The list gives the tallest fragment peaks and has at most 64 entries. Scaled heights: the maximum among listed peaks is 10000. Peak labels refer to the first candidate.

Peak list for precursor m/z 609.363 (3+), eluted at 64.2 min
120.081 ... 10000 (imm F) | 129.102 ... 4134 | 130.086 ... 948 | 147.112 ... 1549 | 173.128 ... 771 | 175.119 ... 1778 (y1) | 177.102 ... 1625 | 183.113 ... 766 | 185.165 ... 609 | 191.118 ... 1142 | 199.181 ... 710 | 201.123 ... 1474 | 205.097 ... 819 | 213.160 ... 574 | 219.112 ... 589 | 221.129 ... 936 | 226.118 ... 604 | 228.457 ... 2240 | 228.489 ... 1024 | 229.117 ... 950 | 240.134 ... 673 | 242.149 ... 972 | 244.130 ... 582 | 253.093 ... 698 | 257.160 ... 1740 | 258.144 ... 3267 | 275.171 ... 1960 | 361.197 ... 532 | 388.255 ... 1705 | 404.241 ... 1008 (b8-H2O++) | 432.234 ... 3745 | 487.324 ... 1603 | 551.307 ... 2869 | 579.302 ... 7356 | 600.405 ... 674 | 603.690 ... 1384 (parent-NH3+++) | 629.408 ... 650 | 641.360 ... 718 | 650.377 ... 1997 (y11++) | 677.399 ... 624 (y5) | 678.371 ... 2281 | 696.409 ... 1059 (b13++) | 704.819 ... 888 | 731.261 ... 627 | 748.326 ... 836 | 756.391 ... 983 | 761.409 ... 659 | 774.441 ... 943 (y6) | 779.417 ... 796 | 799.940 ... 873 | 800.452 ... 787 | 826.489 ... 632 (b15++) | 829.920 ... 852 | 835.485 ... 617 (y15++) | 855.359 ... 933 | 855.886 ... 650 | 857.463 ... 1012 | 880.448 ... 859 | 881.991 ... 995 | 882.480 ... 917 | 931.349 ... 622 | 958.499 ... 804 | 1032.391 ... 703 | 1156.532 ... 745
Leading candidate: RSILGLGQARPLEFLR (prob. 0.90)
Mods: none
Formula: C82H140N26O21
Calculated monoisotopic mass: 1825.0686 Da
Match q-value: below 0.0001
Protein: FLYWCH-type zinc finger-containing protein 1 (FLYWCH1, Q4VC44)
Location: 260-275
Protein's organism: Homo sapiens
Observed mass: 1825.067 Da
Likely interfering peptide: RGFAFVTFDDHDSVDKIVIQK/4 at m/z 610.07, with y1 147.112, y2 275.171, b3 361.197, y3 388.255, b4 432.234, y4 487.324, b5 579.302, y5 600.405, b6 678.371, b7 779.417

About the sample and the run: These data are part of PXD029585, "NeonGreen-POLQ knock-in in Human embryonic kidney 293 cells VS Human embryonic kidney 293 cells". The sample originates from Homo sapiens. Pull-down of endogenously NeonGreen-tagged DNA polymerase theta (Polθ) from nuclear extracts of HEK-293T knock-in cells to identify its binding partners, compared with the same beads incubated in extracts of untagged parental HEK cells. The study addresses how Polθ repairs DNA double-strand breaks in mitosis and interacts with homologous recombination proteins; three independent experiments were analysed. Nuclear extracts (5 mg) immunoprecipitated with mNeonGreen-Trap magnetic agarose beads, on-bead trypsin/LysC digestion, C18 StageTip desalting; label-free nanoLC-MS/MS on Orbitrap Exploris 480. The sample: strain: HEK-293T; material: nuclear extract; extract: mNeonGreen-Trap immunoprecipitation. Peptides were produced with trypsin as the protease. Setup: Orbitrap Exploris 480, HCD.